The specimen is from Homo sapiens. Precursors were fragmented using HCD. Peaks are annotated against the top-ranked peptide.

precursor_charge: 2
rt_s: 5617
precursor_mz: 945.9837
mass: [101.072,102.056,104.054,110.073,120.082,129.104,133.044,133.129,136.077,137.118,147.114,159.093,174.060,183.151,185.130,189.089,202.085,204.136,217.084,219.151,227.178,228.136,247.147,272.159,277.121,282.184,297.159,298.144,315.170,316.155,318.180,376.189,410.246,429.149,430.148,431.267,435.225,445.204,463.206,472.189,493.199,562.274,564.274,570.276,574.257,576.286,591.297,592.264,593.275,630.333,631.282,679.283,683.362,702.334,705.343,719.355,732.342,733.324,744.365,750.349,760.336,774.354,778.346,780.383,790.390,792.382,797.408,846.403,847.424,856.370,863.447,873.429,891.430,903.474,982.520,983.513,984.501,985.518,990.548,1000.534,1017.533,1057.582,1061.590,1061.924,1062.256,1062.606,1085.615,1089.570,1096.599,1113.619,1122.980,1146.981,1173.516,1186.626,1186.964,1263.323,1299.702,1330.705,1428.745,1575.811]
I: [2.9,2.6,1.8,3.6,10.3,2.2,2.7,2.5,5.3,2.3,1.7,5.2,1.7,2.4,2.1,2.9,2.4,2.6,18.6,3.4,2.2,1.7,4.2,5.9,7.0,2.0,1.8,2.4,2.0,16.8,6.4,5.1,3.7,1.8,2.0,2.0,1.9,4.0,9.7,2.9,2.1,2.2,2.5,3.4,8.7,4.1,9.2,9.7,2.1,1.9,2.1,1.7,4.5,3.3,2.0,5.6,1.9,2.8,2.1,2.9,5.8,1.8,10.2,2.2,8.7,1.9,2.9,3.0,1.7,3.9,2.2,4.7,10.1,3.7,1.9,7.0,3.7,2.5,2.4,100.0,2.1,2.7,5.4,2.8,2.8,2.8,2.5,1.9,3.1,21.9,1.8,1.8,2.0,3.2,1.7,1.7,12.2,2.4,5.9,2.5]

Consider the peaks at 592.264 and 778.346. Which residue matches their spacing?
The residue matching the gap of 186.082 is tryptophan (W), residue mass 186.079.

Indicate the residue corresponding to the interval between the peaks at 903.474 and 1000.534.
The residue matching the gap of 97.060 is proline (P), residue mass 97.053.

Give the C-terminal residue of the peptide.
K, that is, lysine.

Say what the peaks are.
y(1) = 147.114; y(2) = 204.136; y(3) = 318.180; y(4) = 431.267; y(5) = 591.297; y(6) = 719.355; y(7) = 790.390; y(8) = 903.474; y(9) = 1000.534; y(10) = 1113.619; y(11) = 1299.702; y(12) = 1428.745; y(13) = 1575.811; b(2) = 217.084; b(3) = 316.155; b(5) = 592.264; b(6) = 778.346; b(7) = 891.430; y(1)-H2O = 129.104; y(6)-NH3 = 702.334; y(9)-NH3 = 983.513; y(10)-NH3 = 1096.599; b(3)-H2O = 298.144; b(5)-H2O = 574.257; b(6)-H2O = 760.336; b(7)-H2O = 873.429; a(2) = 189.089; a(5) = 564.274; a(6) = 750.349; LA internal = 185.130; VF-CO internal = 219.151; IN internal = 228.136; VF internal = 247.147; FE internal = 277.121; PLA internal = 282.184; EVF internal = 376.189; PLAQ internal = 410.246; VFEW internal = 562.274; PLAQC[+57.0215] internal = 570.276; FEWL internal = 576.286; PLAQC[+57.0215]I internal = 683.362; Q immonium = 101.072; E immonium = 102.056; F immonium = 120.082; C(cam) immonium = 133.044; W immonium = 159.093

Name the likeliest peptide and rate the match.
#1 SEVFEWLPLAQC[+57.0215]INGK: 0.99

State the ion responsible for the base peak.
The peak at m/z 1000.534 comes from y(9), that is, the last 9 residues (PLAQCINGK), charge 1+.

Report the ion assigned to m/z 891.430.
The ion b(7) accounts for m/z 891.430: the first 7 residues (SEVFEWL), charge 1+.

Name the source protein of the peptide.
Serine/threonine-protein phosphatase 5 (PPP5C, P53041), residues 332 to 347.

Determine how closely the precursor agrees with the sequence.
Calculated m/z 945.9746 implies an error of +9.7 ppm.